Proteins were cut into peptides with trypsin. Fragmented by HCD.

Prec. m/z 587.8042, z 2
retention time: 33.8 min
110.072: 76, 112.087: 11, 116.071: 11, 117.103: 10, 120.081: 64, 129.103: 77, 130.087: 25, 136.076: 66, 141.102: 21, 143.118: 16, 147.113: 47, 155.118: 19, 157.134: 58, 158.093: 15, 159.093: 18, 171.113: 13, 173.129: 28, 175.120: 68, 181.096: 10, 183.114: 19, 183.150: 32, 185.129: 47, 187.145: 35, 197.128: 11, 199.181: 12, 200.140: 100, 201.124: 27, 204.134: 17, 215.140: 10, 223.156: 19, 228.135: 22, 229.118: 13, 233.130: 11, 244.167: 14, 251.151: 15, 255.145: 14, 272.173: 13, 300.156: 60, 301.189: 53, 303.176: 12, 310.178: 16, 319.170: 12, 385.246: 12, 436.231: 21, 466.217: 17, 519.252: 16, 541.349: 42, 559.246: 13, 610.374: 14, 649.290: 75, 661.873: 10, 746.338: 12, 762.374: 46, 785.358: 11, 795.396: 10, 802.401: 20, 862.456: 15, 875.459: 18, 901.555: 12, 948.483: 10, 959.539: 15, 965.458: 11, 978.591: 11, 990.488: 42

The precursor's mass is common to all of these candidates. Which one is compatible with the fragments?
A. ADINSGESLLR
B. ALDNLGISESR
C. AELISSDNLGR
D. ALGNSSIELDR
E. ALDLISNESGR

Choice E (ALDLISNESGR). Matched ions (b and y): 3 for A, 5 for B, 1 for C, 3 for D and 8 for E.

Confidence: 99%
Matched peaks: y1 +R = 175.120, y3 +SG = 319.170, y6 +SNE = 649.290, y7 +I = 762.374, y8 +L = 875.459, y9 +D = 990.488, b2 +AL = 185.129, b3 +D = 300.156, y1-NH3 = 158.093, a2 = 157.134, imm. R-NH3 = 112.087